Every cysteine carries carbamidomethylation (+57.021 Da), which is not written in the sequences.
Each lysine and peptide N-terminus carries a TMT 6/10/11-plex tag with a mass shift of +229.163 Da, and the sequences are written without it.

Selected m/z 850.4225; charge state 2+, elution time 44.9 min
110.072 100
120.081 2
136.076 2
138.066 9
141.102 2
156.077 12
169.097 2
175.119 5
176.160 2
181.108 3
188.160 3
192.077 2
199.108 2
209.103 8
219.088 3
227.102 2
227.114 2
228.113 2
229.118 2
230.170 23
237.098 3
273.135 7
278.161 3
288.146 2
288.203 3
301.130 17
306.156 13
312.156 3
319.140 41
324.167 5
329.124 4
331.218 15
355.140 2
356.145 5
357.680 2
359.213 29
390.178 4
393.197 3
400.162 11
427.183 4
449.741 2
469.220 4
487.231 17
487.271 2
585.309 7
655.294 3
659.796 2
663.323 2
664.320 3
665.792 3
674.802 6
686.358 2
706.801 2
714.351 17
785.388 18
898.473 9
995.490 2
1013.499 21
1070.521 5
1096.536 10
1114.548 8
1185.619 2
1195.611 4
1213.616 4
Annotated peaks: immonium H 110.072; immonium Y 136.076; internal-PA-CO 141.102; internal-PA 169.097; internal-AH-CO 181.108; internal-PE-CO 199.108; internal-AH 209.103; internal-PE 227.102; internal-LD 229.118; whole tag 230.170; y2-H2O 301.130; internal-PAH 306.156; y2 319.140; a1 331.218; internal-PEE 356.145; b1 359.213; y3 390.178; internal-PEEA 427.183; y4-H2O 469.220; y4 487.231; b3 585.309; internal-PEEALD 655.294; a4 686.358; b4 714.351; b5 785.388; b6 898.473; b7-H2O 995.490; b7 1013.499; b8-H2O 1096.536; b8 1114.548; a9 1185.619; b9-H2O 1195.611; b9 1213.616
Peptide call: EPEEALDTVPAHY
Probability correct: 99%
Modified residues: only the fixed ones | Molecular formula: C73[13C]4H115N16[15N]O26 | Precursor mass error: +0.0 ppm | Explained intensity: 78% | Cleavages seen: 10 of 12 | Precursor neutral mass: 1698.830 Da

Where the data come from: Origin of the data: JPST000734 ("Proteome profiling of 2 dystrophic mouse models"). The analysed material came from Mus musculus. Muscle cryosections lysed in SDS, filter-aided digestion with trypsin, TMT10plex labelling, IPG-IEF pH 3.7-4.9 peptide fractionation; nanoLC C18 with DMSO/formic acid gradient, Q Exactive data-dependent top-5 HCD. Sample details: strain: C57BL/6 background; material: tibialis anterior muscle; health: mixed: healthy and Duchenne muscular dystrophy models; multiplexed genotypes: wild type, mdx, mdx52 (3 mice each); fraction: IEF fraction 13. The enzyme used for digestion was trypsin. The spectra come from Q Exactive, and fragmentation was by HCD.